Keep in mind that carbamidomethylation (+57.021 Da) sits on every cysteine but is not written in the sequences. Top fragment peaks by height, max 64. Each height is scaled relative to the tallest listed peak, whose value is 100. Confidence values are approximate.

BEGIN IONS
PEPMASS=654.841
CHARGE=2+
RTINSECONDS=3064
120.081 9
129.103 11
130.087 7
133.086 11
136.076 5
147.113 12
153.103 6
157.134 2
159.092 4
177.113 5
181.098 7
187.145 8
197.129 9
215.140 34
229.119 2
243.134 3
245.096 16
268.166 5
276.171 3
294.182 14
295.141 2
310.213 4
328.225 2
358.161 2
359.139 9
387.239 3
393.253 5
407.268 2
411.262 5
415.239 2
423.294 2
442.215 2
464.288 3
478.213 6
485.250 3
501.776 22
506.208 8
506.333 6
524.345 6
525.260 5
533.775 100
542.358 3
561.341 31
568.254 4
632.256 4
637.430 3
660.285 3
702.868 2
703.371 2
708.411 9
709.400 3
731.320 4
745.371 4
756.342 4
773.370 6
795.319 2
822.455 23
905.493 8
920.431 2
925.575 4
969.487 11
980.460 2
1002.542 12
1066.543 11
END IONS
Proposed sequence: ELPM(+15.99)NFPGLFK
Certainty: 0.99
Molecular formula: C62H93N13O16S
Calculated mass: 1307.6584 Da
Protein match: Protein THEMIS (THEMIS, Q8N1K5)
Protein positions: 77-87
Species: Homo sapiens
Observed mass: 1307.667 Da
Order not shown by the fragments: E1-L2
Fragment assignments:
y1	147.113
y2	294.182
y3	407.268
y4	464.288
y5	561.341
y6	708.411
y7	822.455
y8	969.487
y8 2+	485.250
y9	1066.543
y9 2+	533.775
b2	243.134
y1-H2O	129.103
y1-NH3	130.087
y2-H2O	276.171
y8-CH4SO	905.493
y9-CH4SO	1002.542
y9-CH4SO 2+	501.776
y9-NH3 2+	525.260
a2	215.140
internal-PM(+15.99)	245.096
internal-PGL	268.166
internal-PM(+15.99)N	359.139
internal-PM(+15.99)NF	506.208
internal-PM(+15.99)NFPG	660.285
immonium F	120.081

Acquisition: The sample originates from Homo sapiens. Acquired with HCD fragmentation.